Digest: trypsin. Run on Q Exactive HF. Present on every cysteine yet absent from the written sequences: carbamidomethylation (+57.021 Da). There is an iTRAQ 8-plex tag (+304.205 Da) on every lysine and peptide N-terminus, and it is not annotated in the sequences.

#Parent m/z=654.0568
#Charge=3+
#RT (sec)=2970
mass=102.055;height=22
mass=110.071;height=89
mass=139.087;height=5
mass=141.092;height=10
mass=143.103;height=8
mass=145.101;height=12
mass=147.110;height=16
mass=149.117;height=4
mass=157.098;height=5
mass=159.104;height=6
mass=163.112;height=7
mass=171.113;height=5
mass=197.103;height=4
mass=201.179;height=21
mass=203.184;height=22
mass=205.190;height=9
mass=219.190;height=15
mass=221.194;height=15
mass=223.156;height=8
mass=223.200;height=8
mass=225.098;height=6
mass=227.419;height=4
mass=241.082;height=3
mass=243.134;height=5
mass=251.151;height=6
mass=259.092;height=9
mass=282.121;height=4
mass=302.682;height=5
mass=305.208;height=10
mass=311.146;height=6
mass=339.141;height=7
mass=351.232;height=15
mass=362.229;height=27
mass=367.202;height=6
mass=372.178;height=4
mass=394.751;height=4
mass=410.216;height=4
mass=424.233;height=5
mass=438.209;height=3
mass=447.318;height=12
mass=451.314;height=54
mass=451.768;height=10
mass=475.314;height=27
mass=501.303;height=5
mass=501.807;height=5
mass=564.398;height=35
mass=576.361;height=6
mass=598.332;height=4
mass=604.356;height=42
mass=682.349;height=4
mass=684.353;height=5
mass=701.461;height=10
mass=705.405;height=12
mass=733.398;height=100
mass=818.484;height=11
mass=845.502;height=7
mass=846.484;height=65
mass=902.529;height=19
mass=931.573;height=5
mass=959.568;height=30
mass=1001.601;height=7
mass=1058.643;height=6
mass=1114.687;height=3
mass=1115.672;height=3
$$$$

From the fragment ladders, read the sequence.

Precursor (3+) at m/z 654.0568: neutral mass 1959.149 Da.

y series | from C-terminus | start H2O + H+ (19.018):
y1 451.314: +432.296 = K(+304.21)
y2 564.398: +113.084 = L/I
y3 701.461: +137.063 = H
y5 845.502: +144.041 = a gap (could be G + S, in either order)
y6 902.529: +57.027 = G
y7 1001.601: +99.072 = V
y8 1114.687: +113.086 = L/I
Whole peptide (MH+) minus the last y ion: 845.47 = a gap of unknown composition

b fragments, read from the N-terminus, starting with one proton (1.007):
b1 362.229: +361.222 = G with the terminal +304.21
b2 475.314: +113.085 = L/I
b3 604.356: +129.042 = E
b4 733.398: +129.042 = E
b5 846.484: +113.086 = L/I
b6 959.568: +113.084 = L/I
b7 1058.643: +99.075 = V
b8 1115.672: +57.029 = G

The steps fix GLEELLVG{144.041}HLK, where a mass stands for residues that they leave open. L stands for leucine or isoleucine, which have the same mass.

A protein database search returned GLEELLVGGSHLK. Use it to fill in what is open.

GS accounts for the 144.041 gap (calc. 144.053).
Whole peptide: calculated 1959.161 Da, measured 1959.149.

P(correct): 99%
Identified fragments:
102.055 E immonium
110.071 H immonium
157.098 internal VG
197.103 internal SH-CO
225.098 internal SH
241.082 internal EE-H2O
243.134 internal LE
251.151 internal HL
259.092 internal EE
339.141 internal GGSH
351.232 y3++
362.229 b1
394.751 y4++
447.318 a2
451.314 y1
451.768 y6++
475.314 b2
501.303 y7++
501.807 y7++ iso1
564.398 y2
576.361 a3
604.356 b3
701.461 y3
705.405 a4
733.398 b4
818.484 a5
845.502 y5
846.484 b5
902.529 y6
931.573 a6
959.568 b6
1001.601 y7
1058.643 b7
1114.687 y8
1115.672 b8